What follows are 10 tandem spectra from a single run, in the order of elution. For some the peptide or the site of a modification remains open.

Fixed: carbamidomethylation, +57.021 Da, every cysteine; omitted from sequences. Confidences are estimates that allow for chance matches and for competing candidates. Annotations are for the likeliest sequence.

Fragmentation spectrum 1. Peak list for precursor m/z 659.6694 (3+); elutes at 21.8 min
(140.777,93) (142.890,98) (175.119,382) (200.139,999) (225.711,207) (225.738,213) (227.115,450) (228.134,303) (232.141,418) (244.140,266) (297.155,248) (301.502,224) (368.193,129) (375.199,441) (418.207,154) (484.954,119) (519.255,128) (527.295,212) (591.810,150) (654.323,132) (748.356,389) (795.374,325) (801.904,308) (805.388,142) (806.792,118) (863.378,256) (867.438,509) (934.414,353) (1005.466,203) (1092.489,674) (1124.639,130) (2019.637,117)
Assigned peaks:
y1: 175.119
y3: 375.199
y7: 795.374
y15^2+: 867.438
b2: 244.140
b9^2+: 527.295
b10^2+: 591.810
b14^2+: 801.904
b2-17: 227.115
Proposed peptides: {"SRPIINTRDEPHADAER": "90%"}
Theoretical neutral mass: 1975.9824 Da | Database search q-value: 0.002

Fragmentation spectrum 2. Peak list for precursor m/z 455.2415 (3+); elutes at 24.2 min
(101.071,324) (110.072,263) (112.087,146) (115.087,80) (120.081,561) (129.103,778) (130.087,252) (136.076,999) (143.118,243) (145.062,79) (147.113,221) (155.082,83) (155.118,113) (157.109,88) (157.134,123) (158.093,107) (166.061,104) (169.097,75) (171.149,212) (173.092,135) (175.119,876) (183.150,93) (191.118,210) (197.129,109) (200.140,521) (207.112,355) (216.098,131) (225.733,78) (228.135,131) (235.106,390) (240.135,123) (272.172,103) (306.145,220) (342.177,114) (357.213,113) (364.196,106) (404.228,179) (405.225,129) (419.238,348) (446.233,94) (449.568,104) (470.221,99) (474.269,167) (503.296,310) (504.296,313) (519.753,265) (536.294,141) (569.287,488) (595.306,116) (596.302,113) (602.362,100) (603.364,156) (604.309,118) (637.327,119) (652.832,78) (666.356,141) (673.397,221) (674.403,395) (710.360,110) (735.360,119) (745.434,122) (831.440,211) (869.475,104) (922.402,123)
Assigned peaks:
y1: 175.119
y4: 474.269
y5: 637.327
y10^2+: 604.309
b6^2+: 364.196
b10^2+: 595.306
y1-18: 157.109
y1-17: 158.093
b6-17: 710.360
precursor-17^3+: 449.568
R-17 immonium: 112.087
Y immonium: 136.076
Proposed peptides: {"RLADRDYALDR": "90%"}
Theoretical neutral mass: 1362.7004 Da | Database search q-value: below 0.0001

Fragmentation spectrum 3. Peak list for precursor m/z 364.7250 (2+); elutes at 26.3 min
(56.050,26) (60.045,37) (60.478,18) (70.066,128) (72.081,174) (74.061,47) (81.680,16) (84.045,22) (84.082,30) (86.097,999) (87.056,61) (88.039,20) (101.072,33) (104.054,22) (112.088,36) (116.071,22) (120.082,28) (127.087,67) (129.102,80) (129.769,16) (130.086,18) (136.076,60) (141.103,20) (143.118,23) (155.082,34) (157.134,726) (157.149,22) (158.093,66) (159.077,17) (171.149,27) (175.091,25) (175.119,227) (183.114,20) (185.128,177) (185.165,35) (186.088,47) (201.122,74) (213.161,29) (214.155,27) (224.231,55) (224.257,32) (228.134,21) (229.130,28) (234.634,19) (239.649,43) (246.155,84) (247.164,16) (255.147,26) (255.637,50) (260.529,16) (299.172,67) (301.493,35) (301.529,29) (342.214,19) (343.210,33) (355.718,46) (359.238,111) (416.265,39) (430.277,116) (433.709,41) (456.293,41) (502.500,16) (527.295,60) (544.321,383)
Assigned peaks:
y1: 175.119
y2: 246.155
y3: 359.238
y4: 430.277
y5: 544.321
b2: 185.128
b3: 299.172
y1-17: 158.093
y2-17: 229.130
y3-17: 342.214
y5-17: 527.295
a2: 157.134
precursor-18^2+: 355.718
int NA: 186.088
int LN: 228.134
L/I immonium: 86.097
N immonium: 87.056
R-17 immonium: 112.088
Proposed peptides: {"ALNALAR": "98%"}
Theoretical neutral mass: 727.4341 Da | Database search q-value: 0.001

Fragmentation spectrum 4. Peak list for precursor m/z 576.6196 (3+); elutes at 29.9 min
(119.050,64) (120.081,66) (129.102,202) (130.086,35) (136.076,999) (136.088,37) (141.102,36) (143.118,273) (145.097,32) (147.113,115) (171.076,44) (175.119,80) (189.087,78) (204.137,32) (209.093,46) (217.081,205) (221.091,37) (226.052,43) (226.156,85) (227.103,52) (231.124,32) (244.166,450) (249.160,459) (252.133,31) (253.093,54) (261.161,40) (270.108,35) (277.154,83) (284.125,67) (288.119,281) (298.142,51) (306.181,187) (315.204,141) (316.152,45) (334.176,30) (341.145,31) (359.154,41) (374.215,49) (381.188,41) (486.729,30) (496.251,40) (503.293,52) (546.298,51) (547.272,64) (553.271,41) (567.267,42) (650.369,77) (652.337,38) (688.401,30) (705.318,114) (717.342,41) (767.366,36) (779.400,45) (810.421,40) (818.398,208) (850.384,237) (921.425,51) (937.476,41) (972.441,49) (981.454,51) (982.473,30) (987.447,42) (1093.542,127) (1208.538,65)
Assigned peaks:
y1: 147.113
y2: 244.166
y4: 496.251
y6: 810.421
y9: 1093.542
y9^2+: 547.272
b2: 277.154
y1-18: 129.102
y1-17: 130.086
y2-18: 226.156
y13-18^2+: 717.342
a2: 249.160
int SEA-18: 270.108
int PAD: 284.125
int SEA: 288.119
int SEAA: 359.154
int KHD: 381.188
int DWKH: 567.267
Y immonium: 136.076
Proposed peptides: {"YLSEAAPADWKHDPK": "90%"}
Theoretical neutral mass: 1726.8315 Da | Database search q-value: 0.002

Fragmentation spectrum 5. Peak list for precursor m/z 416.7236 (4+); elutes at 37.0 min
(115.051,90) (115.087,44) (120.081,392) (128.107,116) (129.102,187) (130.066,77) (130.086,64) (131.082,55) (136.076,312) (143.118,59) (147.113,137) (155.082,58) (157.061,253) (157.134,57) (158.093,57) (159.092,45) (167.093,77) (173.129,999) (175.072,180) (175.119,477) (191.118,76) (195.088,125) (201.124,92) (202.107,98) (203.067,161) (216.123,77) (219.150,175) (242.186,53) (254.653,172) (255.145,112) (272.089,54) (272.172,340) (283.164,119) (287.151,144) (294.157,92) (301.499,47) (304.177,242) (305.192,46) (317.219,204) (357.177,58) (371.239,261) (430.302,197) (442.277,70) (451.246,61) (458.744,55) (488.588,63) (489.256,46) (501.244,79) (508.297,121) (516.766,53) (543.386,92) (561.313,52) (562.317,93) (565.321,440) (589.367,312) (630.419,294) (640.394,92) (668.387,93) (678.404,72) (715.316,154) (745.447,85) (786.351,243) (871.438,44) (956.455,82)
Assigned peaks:
y1: 175.119
y2: 272.172
y3: 371.239
y4: 508.297
y4^2+: 254.653
y5: 565.321
y5^2+: 283.164
y6: 678.404
y12^3+: 488.588
b2: 201.124
y1-17: 158.093
y2-17: 255.145
a2: 173.129
int GHV: 294.157
int INE: 357.177
W immonium: 159.092
Proposed peptides: {"SINERWEAIGHVPR": "50%", "SLNERWEAIGHVPR": "50%"}
The sequence fits with Ile and with Leu.
Probably mixed in: SDSLIGLK (2+, m/z 416.74): y1 147.113, b2 203.067, y3 317.219, y4 430.302, y5 543.386, y6 630.419, y7 745.447

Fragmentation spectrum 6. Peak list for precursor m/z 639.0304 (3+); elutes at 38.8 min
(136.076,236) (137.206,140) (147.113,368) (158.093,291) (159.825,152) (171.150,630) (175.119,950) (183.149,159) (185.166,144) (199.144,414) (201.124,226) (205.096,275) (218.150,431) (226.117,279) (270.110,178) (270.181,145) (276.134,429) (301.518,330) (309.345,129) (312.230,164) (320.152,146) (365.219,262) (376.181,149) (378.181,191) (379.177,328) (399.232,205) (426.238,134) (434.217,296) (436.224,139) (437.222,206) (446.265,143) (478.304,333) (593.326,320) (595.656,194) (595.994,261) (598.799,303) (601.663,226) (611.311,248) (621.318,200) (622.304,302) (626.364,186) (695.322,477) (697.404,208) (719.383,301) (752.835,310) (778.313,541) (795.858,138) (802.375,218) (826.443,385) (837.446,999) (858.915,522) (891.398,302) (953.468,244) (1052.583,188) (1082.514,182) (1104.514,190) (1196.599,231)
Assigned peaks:
y1: 147.113
y2: 218.150
y3: 365.219
y4: 478.304
y5: 593.326
y15^2+: 837.446
b9: 1052.583
b13^2+: 719.383
y2-17: 201.124
int IER: 399.232
Proposed peptides: {"IKIERPDAEAAKDIFAK": "90%"}
Theoretical neutral mass: 1914.0575 Da | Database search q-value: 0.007

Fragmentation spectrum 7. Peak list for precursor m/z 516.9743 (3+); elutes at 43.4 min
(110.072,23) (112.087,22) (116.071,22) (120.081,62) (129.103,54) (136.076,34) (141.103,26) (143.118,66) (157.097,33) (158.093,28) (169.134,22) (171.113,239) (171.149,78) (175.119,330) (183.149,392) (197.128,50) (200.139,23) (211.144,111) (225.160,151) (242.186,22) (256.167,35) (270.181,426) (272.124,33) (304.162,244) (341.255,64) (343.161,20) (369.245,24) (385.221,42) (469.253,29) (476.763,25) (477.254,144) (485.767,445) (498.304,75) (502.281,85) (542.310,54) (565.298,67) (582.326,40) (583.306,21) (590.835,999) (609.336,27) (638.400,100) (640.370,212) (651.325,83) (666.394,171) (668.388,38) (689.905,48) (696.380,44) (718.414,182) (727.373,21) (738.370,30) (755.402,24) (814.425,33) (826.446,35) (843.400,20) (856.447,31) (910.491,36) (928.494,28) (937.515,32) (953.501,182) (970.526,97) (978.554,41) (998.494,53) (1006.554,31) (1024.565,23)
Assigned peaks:
y1: 175.119
y4: 502.281
y8: 970.526
y8^2+: 485.767
y9^2+: 542.310
y10^2+: 590.835
y11^2+: 640.370
y12^2+: 689.905
y13^2+: 718.414
b2: 171.113
b3: 270.181
y1-17: 158.093
y6-17: 755.402
y7-17: 856.447
y8-17: 953.501
y8-18^2+: 476.763
y8-17^2+: 477.254
y10-17^2+: 582.326
a2: 143.118
a3: 242.186
int GV-28: 129.103
int GV: 157.097
int VP-28: 169.134
int PI-28: 183.149
int VP: 197.128
int PI: 211.144
int GVV: 256.167
int PTNR: 469.253
R-17 immonium: 112.087
Proposed peptides: {"LGVVPIPTNRPMVR": "99%"}
Theoretical neutral mass: 1547.8970 Da | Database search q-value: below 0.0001

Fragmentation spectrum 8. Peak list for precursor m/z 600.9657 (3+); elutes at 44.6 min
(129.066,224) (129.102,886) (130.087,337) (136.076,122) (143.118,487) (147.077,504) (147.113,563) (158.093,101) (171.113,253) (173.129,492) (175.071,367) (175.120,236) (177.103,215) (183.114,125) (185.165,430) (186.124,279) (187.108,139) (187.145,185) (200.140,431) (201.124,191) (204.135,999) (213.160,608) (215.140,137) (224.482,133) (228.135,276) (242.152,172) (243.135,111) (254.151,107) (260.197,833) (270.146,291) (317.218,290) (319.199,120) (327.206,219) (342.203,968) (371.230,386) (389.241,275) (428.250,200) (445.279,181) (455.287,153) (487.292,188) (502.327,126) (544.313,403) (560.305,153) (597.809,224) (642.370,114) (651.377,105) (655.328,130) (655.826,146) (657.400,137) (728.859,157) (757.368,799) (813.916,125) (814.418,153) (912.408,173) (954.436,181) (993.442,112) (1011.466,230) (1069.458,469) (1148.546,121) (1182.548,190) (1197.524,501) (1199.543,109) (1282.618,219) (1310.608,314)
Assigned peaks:
y1: 147.113
y2: 204.135
y3: 317.218
y4: 445.279
y5: 560.305
y10^2+: 597.809
y11^2+: 655.328
y12^2+: 728.859
y13^2+: 757.368
y14^2+: 813.916
b2: 175.071
y1-18: 129.102
y1-17: 130.087
y2-18: 186.124
y2-17: 187.108
y4-17: 428.250
b3-18: 270.146
a2: 147.077
Y immonium: 136.076
y11^2+ isotope: 655.826
y14^2+ isotope: 814.418
Proposed peptides: {"SSIGFDSLRYDDQIGK": "99%"}
Theoretical neutral mass: 1799.8690 Da | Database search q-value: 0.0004

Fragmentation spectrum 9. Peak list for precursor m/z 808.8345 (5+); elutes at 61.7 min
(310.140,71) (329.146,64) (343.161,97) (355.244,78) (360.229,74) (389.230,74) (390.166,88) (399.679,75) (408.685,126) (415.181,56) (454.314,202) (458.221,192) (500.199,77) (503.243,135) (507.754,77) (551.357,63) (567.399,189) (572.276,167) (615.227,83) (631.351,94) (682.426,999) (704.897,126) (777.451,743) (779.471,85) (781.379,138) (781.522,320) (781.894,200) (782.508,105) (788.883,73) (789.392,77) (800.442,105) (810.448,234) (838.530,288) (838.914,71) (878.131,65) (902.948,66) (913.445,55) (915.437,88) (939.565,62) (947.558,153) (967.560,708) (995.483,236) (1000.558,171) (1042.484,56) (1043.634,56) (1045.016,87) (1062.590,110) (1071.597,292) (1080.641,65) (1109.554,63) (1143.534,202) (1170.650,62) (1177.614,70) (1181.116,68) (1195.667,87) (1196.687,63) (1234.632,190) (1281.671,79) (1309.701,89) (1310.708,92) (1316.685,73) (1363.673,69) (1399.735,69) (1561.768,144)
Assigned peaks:
y4: 551.357
y6: 777.451
y6^2+: 389.230
y8: 947.558
y9: 1062.590
y10: 1177.614
y11: 1234.632
y12: 1363.673
y14: 1561.768
y22^2+: 1181.116
y25^2+: 1316.685
y25^3+: 878.131
b3: 355.244
b4: 454.314
b5: 567.399
b6: 682.426
b9: 967.560
b10: 1080.641
b11: 1195.667
b12: 1309.701
b13^2+: 704.897
a9: 939.565
int DNV: 329.146
int LDN: 343.161
int PEY: 390.166
int GELD: 415.181
int PTEGD: 500.199
int PTEGDD: 615.227
int PEYLK: 631.351
b12 isotope: 1310.708
Proposed peptides: {"RVVVLDVGELDNVASLGVRPVGYAPTEGDDGIPEYLKK": "99%"}
Theoretical neutral mass: 4039.1266 Da | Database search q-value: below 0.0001
Probably mixed in: VIFLTEMGFTTTQK (2+, m/z 808.43): b3 360.229, y8 913.445, y9 1042.484, y10 1143.534

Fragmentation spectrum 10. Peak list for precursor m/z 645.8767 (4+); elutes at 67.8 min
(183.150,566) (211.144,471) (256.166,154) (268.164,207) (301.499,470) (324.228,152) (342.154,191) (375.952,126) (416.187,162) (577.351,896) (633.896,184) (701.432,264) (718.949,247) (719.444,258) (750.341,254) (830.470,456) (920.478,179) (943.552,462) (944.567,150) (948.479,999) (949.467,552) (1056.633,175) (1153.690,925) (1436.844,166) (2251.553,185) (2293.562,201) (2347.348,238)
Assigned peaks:
y6: 701.432
y7: 830.470
y8: 943.552
y9: 1056.633
y10: 1153.690
y10^2+: 577.351
y11^2+: 633.896
y13^2+: 718.949
b3: 256.166
b8: 948.479
a8: 920.478
int LP-28: 183.150
int LP: 211.144
int PVA: 268.164
int LPL: 324.228
int GFH: 342.154
y13^2+ isotope: 719.444
Proposed peptides: {"VVGFHFFNPVAVLPLLEIVRGEK": "90%"}
Theoretical neutral mass: 2579.4628 Da | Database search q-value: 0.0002

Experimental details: The origin of the sample is Streptomyces peucetius subsp. caesius. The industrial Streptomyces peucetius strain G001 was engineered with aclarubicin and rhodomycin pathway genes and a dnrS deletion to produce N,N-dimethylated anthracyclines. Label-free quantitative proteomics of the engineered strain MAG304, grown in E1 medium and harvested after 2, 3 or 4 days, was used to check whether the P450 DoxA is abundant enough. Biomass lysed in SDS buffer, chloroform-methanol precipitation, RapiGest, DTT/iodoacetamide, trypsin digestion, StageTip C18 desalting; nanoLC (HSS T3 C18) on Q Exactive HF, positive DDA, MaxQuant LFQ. Proteolysis was carried out with trypsin. Acquisition details: instrument Q Exactive HF, fragmentation HCD.